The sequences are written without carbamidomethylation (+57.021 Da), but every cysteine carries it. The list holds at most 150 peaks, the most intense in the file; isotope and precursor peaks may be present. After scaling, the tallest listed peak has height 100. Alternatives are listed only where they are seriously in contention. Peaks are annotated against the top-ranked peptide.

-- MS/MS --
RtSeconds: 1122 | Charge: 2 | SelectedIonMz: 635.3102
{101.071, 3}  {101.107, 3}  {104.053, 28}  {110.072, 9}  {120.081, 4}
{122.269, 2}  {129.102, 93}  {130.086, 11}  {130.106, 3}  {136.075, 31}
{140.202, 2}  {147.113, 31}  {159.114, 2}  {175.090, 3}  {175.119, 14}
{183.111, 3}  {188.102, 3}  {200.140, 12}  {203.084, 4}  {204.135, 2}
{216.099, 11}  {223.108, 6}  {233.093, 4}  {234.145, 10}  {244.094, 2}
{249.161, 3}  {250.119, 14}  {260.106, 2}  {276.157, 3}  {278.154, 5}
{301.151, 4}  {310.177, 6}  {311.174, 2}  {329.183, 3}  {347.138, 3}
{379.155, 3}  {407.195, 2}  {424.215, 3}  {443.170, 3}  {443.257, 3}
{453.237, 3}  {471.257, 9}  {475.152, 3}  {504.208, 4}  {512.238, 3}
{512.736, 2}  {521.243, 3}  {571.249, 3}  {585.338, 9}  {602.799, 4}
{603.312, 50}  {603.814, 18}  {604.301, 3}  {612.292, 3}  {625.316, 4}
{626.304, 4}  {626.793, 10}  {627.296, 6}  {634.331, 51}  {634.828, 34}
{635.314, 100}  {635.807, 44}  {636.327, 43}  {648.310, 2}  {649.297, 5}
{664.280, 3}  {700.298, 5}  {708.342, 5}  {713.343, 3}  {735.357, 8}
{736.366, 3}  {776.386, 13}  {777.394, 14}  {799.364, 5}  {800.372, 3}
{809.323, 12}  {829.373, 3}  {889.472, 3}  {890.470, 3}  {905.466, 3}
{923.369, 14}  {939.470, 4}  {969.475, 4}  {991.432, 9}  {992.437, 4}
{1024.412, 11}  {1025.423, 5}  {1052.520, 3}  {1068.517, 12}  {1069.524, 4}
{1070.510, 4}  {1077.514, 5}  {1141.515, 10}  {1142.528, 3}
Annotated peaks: y1 +K at 147.113, y2 +Y at 310.177, y3 +N at 424.215, y4 +M(+15.99) at 571.249, y5 +E at 700.298, y6 +V at 799.364, y8 +AV at 969.475, y10 +GD at 1141.515, b3 +KGD at 301.151, b5 +AV at 471.257, y1-H2O at 129.102, y1-NH3 at 130.086, y3-NH3 at 407.195, y10-CH4SO at 1077.514, b8-NH3 at 829.373, a1 at 101.107, parent-CH4SO^2+ at 603.312, parent-H2O^2+ at 626.304, parent-NH3^2+ at 626.793, parent^2+ at 635.314, int(GDA) at 244.094, M immonium at 104.053, Y immonium at 136.075, y1-H2O isotope at 130.106, parent-CH4SO^2+ isotope at 603.814, parent-NH3^2+ isotope at 627.296, y6 isotope at 800.372
Best match: KGDAVVEM(+15.99)NYK
Confidence in the match: high
Calculated monoisotopic mass: 1268.6071 Da
Mass error: -1.0 ppm
Intensity explained: 47%
Cleavages seen: 8 of 10
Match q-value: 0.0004
Neutral mass: 1268.606 Da
Residues the ladder does not order: G2-D3, A4-V5

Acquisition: Digested with trypsin.